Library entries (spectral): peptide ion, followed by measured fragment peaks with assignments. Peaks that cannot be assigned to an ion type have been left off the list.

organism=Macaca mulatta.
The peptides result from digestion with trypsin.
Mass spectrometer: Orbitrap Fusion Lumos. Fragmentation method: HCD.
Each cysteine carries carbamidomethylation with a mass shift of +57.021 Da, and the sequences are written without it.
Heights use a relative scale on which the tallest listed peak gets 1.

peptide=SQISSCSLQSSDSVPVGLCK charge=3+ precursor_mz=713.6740
1350.543; 0.02 b13-NH3 / 1349.557; 0.04 b13-H2O /
1276.617; 0.04 y12 / 1259.589; 0.03 y12-NH3 /
1258.608; 0.02 y12-H2O / 1148.559; 0.18 y11 /
1061.525; 0.11 y10 / 991.453; 0.05 b9 /
863.395; 0.06 b8 / 859.471; 0.11 y8 /
846.370; 0.02 b8-NH3 / 845.388; 0.04 b8-H2O /
772.438; 0.06 y7 / 750.309; 0.08 b7 /
732.300; 0.06 b7-H2O / 673.371; 1.00 y6 /
663.279; 0.06 b6 / 645.265; 0.02 b6-H2O /
629.813; 0.02 y12-H2O^2+ / 576.322; 0.05 y5 /
527.268; 0.03 int(PVGLC) / 489.214; 0.03 int(CSLQ) /
485.238; 0.03 b5-H2O / 477.250; 0.19 y4 /
420.229; 0.02 y3 / 416.213; 0.04 b4 /
398.203; 0.03 b4-H2O / 367.234; 0.03 int(PVGL) /
337.189; 0.13 y6^2+ / 329.183; 0.11 b3 /
307.144; 0.14 y2 / 254.150; 0.04 int(PVG) /
242.151; 0.03 int(QI) / 216.098; 0.36 b2 /
201.123; 0.03 int(IS) / 199.072; 0.03 b2-NH3 /
198.088; 0.03 b2-H2O / 197.128; 0.03 int(VP) /
173.128; 0.02 int(IS-CO) / 169.134; 0.04 int(VP-CO)
Estimated confidence: almost certain